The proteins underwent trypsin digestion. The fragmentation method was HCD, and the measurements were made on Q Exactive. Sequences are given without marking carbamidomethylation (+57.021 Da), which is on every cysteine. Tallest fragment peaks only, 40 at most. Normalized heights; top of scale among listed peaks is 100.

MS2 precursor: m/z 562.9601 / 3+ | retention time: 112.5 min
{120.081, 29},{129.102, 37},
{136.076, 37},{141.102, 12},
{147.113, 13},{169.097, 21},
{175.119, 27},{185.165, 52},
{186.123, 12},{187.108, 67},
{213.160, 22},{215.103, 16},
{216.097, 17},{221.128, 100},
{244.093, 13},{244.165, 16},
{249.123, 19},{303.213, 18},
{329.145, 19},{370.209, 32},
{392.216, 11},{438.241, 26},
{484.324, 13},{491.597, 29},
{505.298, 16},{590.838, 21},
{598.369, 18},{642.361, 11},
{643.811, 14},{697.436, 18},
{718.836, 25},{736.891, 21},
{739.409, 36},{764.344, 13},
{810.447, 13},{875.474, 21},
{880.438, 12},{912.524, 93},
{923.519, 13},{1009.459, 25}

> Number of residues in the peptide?
Its length is 15 residues.

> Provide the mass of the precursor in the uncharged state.
Multiplying (m/z − 1.00728) by 3 gives a neutral mass of 1685.858 Da.

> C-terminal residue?
Lysine, symbol K.

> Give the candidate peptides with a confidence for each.
DVYEKEIAPHLTSGK
Confidence: firm
Lower-ranked matches: nothing close

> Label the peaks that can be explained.
129.102 y1-H2O
136.076 imm Y
147.113 y1
186.123 y2-H2O
187.108 a2
215.103 b2
370.209 y7²⁺
392.216 y4
491.597 y13³⁺
505.298 y5
590.838 y11²⁺
642.361 y6
736.891 y13²⁺
739.409 y7
764.344 b6
810.447 y8